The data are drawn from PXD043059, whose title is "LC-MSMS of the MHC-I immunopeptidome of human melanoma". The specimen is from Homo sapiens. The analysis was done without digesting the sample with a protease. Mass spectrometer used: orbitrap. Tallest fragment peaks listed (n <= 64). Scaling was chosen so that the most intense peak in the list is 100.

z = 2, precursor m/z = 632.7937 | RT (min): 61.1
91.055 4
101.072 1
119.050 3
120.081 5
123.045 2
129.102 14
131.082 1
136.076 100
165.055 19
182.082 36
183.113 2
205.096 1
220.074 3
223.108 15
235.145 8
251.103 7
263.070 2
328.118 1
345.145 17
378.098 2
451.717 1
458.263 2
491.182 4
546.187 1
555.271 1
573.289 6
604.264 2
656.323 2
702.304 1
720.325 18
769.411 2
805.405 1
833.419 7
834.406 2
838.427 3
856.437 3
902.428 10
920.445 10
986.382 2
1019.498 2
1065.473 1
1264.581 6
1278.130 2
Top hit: KTLDDM[Oxidation]ISYY
Probability: 0.99
Modified residues: oxidation on M6
Elemental formula: C56H85N11O20S
Calculated monoisotopic mass: 1263.5693 Da
Error: +2.8 ppm
Protein match: Coiled-coil domain-containing protein 174 (CCDC174, Q6PII3)
Order not shown by the fragments: K1-D4, I7-S8
Matched peaks:
136.076 → imm. Y
182.082 → y1
223.108 → internal SY-CO
251.103 → internal SY
263.070 → internal DM[Oxidation]
345.145 → y2
378.098 → internal DDM[Oxidation]
451.717 → b8-H2O^2
458.263 → b4
491.182 → internal LDDM[Oxidation]
573.289 → b5
656.323 → b6-CH4SO
720.325 → b6
769.411 → b7-CH4SO
902.428 → b8-H2O
920.445 → b8
1264.581 → parent